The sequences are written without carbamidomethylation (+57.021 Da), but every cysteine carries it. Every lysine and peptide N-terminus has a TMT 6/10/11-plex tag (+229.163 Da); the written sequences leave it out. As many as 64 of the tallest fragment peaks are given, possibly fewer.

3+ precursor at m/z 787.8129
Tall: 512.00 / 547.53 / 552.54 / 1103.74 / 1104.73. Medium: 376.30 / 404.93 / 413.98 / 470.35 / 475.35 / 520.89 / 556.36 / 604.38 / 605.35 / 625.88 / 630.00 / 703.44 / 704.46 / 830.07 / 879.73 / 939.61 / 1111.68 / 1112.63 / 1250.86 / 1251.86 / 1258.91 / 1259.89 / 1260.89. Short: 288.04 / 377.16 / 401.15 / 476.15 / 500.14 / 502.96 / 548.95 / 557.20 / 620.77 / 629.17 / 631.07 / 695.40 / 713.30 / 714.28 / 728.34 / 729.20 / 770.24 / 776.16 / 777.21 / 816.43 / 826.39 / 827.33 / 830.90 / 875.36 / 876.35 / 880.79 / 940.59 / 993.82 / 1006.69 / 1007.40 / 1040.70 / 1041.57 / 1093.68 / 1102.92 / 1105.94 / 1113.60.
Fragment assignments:
376.30	y1 +K
475.35	y2 +V
604.38	y3 +E
703.44	y4 +V
1006.69	y6 +W[Trp->Kynurenin]L
1103.74	y7 +P
552.54	y7++
1250.86	y8 +F
625.88	y8++
413.98	b6++
939.61	b7 +L
1040.70	b8 +T
520.89	b8++
1111.68	b9 +A
556.36	b9++
1258.91	b10 +F
630.00	b10++
830.07	b13++ +PW[Trp->Kynurenin]L
879.73	b14++ +V
695.40	b5-H2O
512.00	b8-H2O++
1093.68	b9-H2O
547.53	b9-H2O++
377.16	y1 iso1
605.35	y3 iso1
704.46	y4 iso1
940.59	b7 iso1
1041.57	b8 iso1
1104.73	y7 iso1
1251.86	y8 iso1
1259.89	b10 iso1
Sequences that fit:
* ALPTTLLTAFPW[Trp->Kynurenin]LVEVK, 90%
Modified residues: oxidation to kynurenine on W12 | Matched intensity: 79% | Backbone bonds with an ion: 10 of 16 | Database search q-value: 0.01 | Taxon: Paratrimastix pyriformis | Residues whose order the peaks leave open: A1-L6, W12-L13

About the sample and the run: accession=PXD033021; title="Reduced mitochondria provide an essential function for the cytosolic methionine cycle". Source organism: Paratrimastix pyriformis. Conditions of this sample: material: cells; tmt channels: differential centrifugation subcellular fractions (LOPIT). The protein sample was treated with trypsin for digestion. Run on Orbitrap Fusion, fragmented with CID. Fragment masses are of low resolution, good to about 0.5 m/z.